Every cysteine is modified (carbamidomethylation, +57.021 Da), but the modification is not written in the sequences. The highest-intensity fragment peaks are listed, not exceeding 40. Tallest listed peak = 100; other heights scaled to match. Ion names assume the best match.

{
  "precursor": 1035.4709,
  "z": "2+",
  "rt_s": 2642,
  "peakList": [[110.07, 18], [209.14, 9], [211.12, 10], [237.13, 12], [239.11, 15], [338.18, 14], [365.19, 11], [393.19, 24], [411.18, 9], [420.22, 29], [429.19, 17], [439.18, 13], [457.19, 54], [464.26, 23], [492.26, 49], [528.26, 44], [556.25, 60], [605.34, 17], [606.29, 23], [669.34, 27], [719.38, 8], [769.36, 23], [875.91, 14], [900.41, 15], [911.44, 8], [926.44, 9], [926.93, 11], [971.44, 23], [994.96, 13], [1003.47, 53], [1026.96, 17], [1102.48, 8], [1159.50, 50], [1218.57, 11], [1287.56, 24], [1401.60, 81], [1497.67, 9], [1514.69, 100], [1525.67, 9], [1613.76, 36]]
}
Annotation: 420.22 = y4 | 769.36 = y6 | 900.41 = y7 | 971.44 = y8 | 1102.48 = y9 | 1159.50 = y10 | 1287.56 = y11 | 1401.60 = y12 | 1514.69 = y13 | 1613.76 = y14 | 875.91 = y15 2+ | 926.44 = y16 2+ | 457.19 = b4 | 556.25 = b5 | 669.34 = b6 | 911.44 = b8 | 1497.67 = y13-NH3 | 393.19 = b4-CH4SO | 439.18 = b4-H2O | 492.26 = b5-CH4SO | 605.34 = b6-CH4SO | 719.38 = b7-CH4SO | 429.19 = a4 | 528.26 = a5 | 1003.47 = precursor-CH4SO 2+ | 1026.96 = precursor-NH3 2+ | 209.14 = int(HV-CO) | 211.12 = int(TH-CO) | 237.13 = int(HV) | 239.11 = int(TH) | 338.18 = int(THV) | 464.26 = int(HVIN) | 110.07 = immonium H | 926.93 = y16 2+ M+1
Peptide call: AM(ox)THVINQGMAMYWGTSR (confident)
Modified residues: oxidation on M2
Calculated mass: 2068.9281 Da
Precursor error: -0.4 ppm
Backbone bonds with an ion: 12 of 17
Neutral mass: 2068.927 Da
Order not shown by the fragments: A1-M2, Y13-W14, G15-R18

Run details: Sample organism: Homo sapiens. Proteolysis: trypsin. Which fragmentation method? HCD.